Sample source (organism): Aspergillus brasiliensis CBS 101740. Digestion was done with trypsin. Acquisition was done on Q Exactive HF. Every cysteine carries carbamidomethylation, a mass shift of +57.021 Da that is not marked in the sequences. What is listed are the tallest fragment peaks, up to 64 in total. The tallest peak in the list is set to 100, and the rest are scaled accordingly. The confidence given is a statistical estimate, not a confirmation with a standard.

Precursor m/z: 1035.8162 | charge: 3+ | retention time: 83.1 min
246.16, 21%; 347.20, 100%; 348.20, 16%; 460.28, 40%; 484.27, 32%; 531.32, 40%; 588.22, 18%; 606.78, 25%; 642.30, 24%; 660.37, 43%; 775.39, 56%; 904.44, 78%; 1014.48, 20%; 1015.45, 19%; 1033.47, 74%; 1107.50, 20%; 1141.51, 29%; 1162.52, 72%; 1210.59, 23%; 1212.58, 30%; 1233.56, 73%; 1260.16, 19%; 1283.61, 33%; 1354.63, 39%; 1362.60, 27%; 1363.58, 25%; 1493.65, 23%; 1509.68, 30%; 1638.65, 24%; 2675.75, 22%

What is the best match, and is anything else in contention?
{"ALLGEVGAGDEEAAAIEFEAEEEDEAITAR": "near certain, 99%"}

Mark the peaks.
y2 (246.16); y3 (347.20); y4 (460.28); y5 (531.32); y6 (660.37); y7 (775.39); y8 (904.44); y9 (1033.47); y10 (1162.52); y11 (1233.56); y12 (1362.60); y13 (1509.68); b5 (484.27); b13 (1212.58); b14 (1283.61); b15 (1354.63); y9-18 (1015.45)

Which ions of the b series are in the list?
b5, b13, b14 and b15.

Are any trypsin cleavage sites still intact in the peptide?
Missed cleavages: none.

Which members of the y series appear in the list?
y2, y3, y4, y5, y6, y7, y8, y9, y10, y11, y12 and y13.